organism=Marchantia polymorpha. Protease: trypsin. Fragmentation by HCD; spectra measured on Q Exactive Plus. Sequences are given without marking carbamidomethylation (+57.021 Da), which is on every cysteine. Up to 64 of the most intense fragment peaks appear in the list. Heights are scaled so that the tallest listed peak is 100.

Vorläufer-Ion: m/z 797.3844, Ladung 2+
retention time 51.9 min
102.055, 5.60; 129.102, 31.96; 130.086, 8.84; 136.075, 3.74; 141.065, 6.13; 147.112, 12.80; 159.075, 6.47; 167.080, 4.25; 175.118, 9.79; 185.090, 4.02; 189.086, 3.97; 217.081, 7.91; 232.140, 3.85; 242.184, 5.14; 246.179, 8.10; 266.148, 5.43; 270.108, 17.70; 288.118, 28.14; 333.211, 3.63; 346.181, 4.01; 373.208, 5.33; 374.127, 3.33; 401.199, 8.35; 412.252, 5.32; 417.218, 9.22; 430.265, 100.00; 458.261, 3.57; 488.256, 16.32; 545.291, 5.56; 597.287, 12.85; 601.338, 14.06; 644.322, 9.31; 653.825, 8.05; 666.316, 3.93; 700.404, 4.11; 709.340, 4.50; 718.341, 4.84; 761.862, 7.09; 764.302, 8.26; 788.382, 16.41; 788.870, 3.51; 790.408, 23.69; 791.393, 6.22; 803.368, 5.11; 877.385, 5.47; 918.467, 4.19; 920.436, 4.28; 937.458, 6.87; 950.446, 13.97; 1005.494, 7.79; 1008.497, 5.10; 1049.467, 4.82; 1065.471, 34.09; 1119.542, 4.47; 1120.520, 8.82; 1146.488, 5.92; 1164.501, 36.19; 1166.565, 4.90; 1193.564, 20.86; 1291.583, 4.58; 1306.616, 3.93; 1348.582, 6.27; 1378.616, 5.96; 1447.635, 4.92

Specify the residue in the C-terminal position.
Lysine (K).

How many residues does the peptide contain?
14 residues long.

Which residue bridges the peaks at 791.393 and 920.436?
The residue mass of glutamate (E) is 129.043, which matches the gap of 129.043.

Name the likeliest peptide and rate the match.
ASELKDFEEDPSVK
Assignment confidence: near certain

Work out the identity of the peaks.
102.055 = imm(E), 129.102 = y1-18, 130.086 = y1-17, 141.065 = b2-18, 147.112 = y1, 159.075 = b2, 167.080 = int(PS-18), 185.090 = int(PS), 189.086 = int(SE-28), 217.081 = int(SE), 242.184 = int(LK), 246.179 = y2, 270.108 = b3-18, 288.118 = b3, 333.211 = y3, 373.208 = a4, 401.199 = b4, 412.252 = y4-18, 430.265 = y4, 458.261 = int(SELK), 545.291 = y5, 597.287 = y10^2+, 644.322 = b6, 653.825 = y11^2+, 709.340 = y12-18^2+, 718.341 = y12^2+, 761.862 = y13^2+, 788.382 = p-18^2+, 788.870 = p-17^2+, 791.393 = b7, 803.368 = y7, 920.436 = b8, 950.446 = y8, 1049.467 = b9, 1065.471 = y9, 1146.488 = b10-18, 1164.501 = b10, 1193.564 = y10, 1348.582 = b12, 1447.635 = b13

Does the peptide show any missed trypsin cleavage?
It contains 1, located after K5.

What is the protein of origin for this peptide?
Tetratricopeptide repeat protein 1 (Mp_4g15030, A0AAF6BA24), residues 174 to 187 (other genes whose proteins hold it: 1).